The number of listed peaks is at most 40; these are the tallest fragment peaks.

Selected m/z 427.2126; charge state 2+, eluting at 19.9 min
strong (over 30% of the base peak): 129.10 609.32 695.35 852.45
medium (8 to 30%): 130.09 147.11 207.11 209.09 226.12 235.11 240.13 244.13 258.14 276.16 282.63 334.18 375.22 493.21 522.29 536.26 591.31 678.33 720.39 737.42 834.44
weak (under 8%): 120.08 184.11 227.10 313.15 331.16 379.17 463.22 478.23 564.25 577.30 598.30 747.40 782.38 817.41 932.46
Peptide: ASPGSHNAL
Conf.: fairly high
Modified residues: none
Formula: C35H56N12O13
Precursor error: +2.0 ppm
Backbone bonds with an ion: 4 of 8
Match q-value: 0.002
Precursor neutral mass: 852.411 Da
Ions assigned: 598.30 = y6 | 695.35 = y7 +P | 782.38 = y8 +S | 313.15 = b4 | 678.33 = y7-NH3

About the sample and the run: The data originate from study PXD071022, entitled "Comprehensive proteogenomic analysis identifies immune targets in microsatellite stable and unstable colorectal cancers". The biological material was derived from Homo sapiens. Recorded for this sample: material: primary tumor tissue (colon); clinical group: colorectal adenocarcinoma; extract: HLA class I peptides (W6/32 immunoprecipitation). Which protease was used? None; the peptides were measured undigested. What were the spectra measured on? Orbitrap Ascend.